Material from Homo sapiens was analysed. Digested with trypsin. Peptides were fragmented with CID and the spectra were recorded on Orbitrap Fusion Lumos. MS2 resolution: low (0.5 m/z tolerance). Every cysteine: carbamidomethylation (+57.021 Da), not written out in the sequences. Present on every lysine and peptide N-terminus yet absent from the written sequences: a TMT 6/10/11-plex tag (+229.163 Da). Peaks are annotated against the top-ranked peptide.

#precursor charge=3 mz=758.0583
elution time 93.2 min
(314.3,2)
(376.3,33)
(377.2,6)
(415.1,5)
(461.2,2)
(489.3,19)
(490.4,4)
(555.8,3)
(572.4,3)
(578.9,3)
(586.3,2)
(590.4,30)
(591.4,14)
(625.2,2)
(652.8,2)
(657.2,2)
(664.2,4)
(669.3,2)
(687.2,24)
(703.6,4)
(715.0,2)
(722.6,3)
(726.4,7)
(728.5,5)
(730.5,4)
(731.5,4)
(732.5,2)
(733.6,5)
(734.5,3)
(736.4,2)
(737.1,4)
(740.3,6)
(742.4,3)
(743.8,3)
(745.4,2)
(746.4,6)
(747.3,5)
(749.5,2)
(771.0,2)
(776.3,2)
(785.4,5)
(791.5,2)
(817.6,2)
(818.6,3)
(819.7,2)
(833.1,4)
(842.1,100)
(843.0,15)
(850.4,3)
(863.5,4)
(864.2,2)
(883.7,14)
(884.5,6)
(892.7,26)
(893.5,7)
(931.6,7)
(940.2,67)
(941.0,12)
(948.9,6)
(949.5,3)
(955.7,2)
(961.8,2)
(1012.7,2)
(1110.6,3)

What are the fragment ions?
y1 (376.3); y1 isotope (377.2); y2 (489.3); y2 isotope (490.4); y3-18 (572.4); y3 (590.4); y3 isotope (591.4); b4 (749.5); y5 (817.6); b12^2 (842.1); b5 (850.4); b13-18^2 (883.7); b13^2 (892.7); b14-18^2 (940.2); b7 (1110.6)

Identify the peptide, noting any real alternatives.
1) QM(ox)PFTEMSEENITIK (very high, 98%)

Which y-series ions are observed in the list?
y1, y2, y3 and y5.

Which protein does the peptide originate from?
DNA mismatch repair protein Msh2 (MSH2, P43246), residues 893 to 907.

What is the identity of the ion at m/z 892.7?
m/z 892.7 represents b13^2, namely the first 13 residues (QMPFTEMSEENIT), charge 2+.